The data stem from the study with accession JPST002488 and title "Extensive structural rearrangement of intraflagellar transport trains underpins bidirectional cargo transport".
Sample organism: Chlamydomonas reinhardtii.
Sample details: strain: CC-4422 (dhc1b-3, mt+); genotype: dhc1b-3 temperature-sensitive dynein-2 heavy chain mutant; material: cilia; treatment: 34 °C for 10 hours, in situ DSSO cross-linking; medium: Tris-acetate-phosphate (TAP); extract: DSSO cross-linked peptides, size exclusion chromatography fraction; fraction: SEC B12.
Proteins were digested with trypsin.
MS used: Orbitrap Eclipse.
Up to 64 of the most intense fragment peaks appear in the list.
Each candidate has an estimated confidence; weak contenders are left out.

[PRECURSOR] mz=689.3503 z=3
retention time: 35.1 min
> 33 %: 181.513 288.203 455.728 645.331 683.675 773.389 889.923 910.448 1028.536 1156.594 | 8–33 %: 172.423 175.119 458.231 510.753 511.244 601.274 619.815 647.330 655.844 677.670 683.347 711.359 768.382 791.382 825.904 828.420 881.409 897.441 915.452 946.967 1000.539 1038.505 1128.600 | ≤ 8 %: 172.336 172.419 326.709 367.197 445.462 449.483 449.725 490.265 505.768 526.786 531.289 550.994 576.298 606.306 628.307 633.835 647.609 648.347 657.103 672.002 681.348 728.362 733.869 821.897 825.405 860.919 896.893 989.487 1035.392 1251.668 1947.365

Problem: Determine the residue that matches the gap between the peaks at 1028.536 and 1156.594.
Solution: It works out to 128.058, which fits glutamine (Q) (residue mass 128.059).

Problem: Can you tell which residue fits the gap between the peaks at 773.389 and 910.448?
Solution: It works out to 137.059, which fits histidine (H) (residue mass 137.059).

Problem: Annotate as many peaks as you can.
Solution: y1+ +R 175.12; y2+ +L 288.20; y4+ +NE 531.29; y5+ +N 645.33; y6+ +Q 773.39; y7+ +H 910.45; y7++ 455.73; y8+ +Q 1038.51; y9++ +L 576.30; y10++ +S 619.82; y12++ +VE 733.87; y13++ +D 791.38; b8+ 828.42; b9+ +S 915.45; b9++ 458.23; b10+ +L 1028.54; b11+ +Q 1156.59; b12++ +H 647.33; b13++ +Q 711.36; b14++ +N 768.38; b15++ +N 825.41; b16++ +E 889.92; y5-NH3+ 628.31; y8-H2O++ 510.75; y8-NH3++ 511.24; y14-NH3++ 860.92; y17-NH3++ 989.49; b9-H2O+ 897.44; b10-H2O++ 505.77; b16-NH3++ 881.41; a10+ 1000.54; a11+ 1128.60; parent-H2O+++ 683.35; parent-NH3+++ 683.68; b15++ M+1 825.90

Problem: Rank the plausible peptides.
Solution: AGSLRDVESLQHQNNELR
Conf.: near certain, 99%

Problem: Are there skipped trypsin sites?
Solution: No cut occurred after R5, so the count is 1.